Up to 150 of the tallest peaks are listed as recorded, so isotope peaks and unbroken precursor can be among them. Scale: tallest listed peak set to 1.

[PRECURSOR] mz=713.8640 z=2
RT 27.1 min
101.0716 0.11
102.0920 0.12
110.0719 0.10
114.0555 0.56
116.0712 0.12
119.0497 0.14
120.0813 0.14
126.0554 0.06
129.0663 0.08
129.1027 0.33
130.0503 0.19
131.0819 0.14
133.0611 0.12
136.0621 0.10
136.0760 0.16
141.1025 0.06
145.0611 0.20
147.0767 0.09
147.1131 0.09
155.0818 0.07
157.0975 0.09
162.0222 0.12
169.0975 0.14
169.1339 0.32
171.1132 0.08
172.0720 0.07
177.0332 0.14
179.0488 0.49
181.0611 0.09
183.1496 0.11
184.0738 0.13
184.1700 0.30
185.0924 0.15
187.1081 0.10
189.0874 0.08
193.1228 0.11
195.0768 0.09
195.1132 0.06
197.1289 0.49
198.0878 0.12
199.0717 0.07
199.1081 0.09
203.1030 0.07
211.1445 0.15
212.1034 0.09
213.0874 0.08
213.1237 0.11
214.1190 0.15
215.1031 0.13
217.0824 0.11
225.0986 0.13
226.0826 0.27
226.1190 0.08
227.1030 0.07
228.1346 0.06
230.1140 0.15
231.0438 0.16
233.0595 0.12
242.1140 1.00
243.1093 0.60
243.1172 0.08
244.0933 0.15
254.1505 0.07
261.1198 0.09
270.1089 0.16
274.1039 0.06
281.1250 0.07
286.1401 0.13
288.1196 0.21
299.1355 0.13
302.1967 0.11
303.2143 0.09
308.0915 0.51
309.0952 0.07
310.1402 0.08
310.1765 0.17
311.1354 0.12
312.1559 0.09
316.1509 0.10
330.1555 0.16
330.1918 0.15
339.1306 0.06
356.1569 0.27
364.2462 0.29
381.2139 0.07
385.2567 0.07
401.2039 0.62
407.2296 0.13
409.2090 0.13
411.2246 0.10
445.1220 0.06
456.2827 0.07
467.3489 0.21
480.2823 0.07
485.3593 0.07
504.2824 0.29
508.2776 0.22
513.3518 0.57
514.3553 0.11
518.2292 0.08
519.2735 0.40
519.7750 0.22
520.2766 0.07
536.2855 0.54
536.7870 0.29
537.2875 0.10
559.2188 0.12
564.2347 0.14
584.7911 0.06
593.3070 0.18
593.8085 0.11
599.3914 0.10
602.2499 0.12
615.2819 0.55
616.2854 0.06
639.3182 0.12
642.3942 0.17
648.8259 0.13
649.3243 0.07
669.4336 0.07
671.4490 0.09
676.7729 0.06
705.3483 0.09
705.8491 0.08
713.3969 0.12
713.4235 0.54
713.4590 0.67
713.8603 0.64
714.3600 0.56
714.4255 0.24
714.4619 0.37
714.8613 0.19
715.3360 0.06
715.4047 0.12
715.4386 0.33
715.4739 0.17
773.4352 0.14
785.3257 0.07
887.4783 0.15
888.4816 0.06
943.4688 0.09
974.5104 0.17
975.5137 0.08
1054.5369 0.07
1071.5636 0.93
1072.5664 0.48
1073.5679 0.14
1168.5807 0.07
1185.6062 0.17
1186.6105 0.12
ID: (+42.01)-AQNPSNMEPLRK (confidence 90%)
Modified residues: acetylation on the N-terminus
Elemental formula: C59H99N19O20S
Precursor mass error: +7.0 ppm
Matched intensity: 36%
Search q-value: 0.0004
Protein match: Sulfotransferase (Q9R1S5)
Position in protein: 2-13
Species: Mus musculus
Measured neutral mass: 1425.713 Da
Identified fragments: 147.1131 y1, 303.2143 y2, 513.3518 y4, 642.3942 y5, 773.4352 y6, 887.4783 y7, 974.5104 y8, 1071.5636 y9, 536.2855 y9 2+, 1185.6062 y10, 593.3070 y10 2+, 114.0555 b1, 242.1140 b2, 356.1569 b3, 785.3257 b7, 129.1027 y1-H2O, 1054.5369 y9-NH3, 1168.5807 y10-NH3, 584.7911 y10-NH3 2+, 648.8259 y11-NH3 2+, 339.1306 b3-NH3, 214.1190 a2, 705.3483 p-NH3 2+, 713.8603 p 2+, 281.1250 internal NPS-H2O, 299.1355 internal NPS, 559.2188 internal PSNME, 101.0716 imm Q, 243.1172 b2 iso1, 514.3553 y4 iso1, 536.7870 y9 2+ iso1, 537.2875 y9 2+ iso2, 593.8085 y10 2+ iso1, 649.3243 y11-NH3 2+ iso1, 705.8491 p-NH3 2+ iso1, 714.3600 p 2+ iso1, 714.8613 p 2+ iso2, 888.4816 y7 iso1, 975.5137 y8 iso1, 1072.5664 y9 iso1, 1073.5679 y9 iso2, 1186.6105 y10 iso1

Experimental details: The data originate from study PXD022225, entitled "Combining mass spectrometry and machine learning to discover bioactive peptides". The sample material stems from Mus musculus. No protease step here; the peptides were measured undigested. Tandem mass spectra were obtained by HCD.